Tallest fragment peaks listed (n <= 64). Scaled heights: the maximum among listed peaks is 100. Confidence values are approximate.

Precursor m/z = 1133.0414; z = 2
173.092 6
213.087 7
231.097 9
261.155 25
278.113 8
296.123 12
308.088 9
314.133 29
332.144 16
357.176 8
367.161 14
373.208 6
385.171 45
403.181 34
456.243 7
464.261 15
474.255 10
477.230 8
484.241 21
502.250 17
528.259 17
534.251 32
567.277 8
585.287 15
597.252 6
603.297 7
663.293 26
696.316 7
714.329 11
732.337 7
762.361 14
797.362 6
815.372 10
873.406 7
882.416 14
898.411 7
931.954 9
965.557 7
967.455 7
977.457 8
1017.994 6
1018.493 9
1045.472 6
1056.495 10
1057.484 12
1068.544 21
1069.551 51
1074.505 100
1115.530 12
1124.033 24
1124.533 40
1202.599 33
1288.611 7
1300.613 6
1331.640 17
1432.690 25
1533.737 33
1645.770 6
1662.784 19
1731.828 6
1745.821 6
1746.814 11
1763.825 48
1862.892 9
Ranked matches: {"ETTAVTETTEKPSQVEGSENK": 0.99}
Modifications: none; Calculated monoisotopic mass: 2264.0656 Da; Mass error: +1.2 ppm; Cleavages seen: 16 of 20; Source protein: Novel protein (si:ch211-51e12.7, Q5TYZ7); Organism: Danio rerio; Precursor neutral mass: 2264.068 Da; Order not fixed by the main ion series: E1-T2, S13-Q14, S18-E19, N20-K21
Peak assignments:
mz,ion
173.092,int TA
213.087,b2-H2O
231.097,b2
261.155,y2
314.133,b3-H2O
332.144,b3
357.176,int QVE
373.208,int TTAV
385.171,b4-H2O
403.181,b4
456.243,int TEKP
474.255,a5
477.230,y4
484.241,b5-H2O
502.250,b5
534.251,y5
585.287,b6-H2O
603.297,b6
663.293,y6
714.329,b7-H2O
732.337,b7
762.361,y7
815.372,b8-H2O
882.416,y16++
931.954,y17++
977.457,y9
1017.994,y19++
1018.493,y19++ iso1
1045.472,b10-H2O
1056.495,y10-H2O
1057.484,y10-NH3
1074.505,y10
1124.033,precursor-H2O++
1124.533,precursor-NH3++
1202.599,y11
1331.640,y12
1432.690,y13
1533.737,y14
1662.784,y15
1731.828,b16
1745.821,y16-H2O
1746.814,y16-NH3
1763.825,y16
1862.892,y17

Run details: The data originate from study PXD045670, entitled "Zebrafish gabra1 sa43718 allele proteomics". Organism(s): Danio rerio. The sample was digested using trypsin. The spectra were recorded on Q Exactive.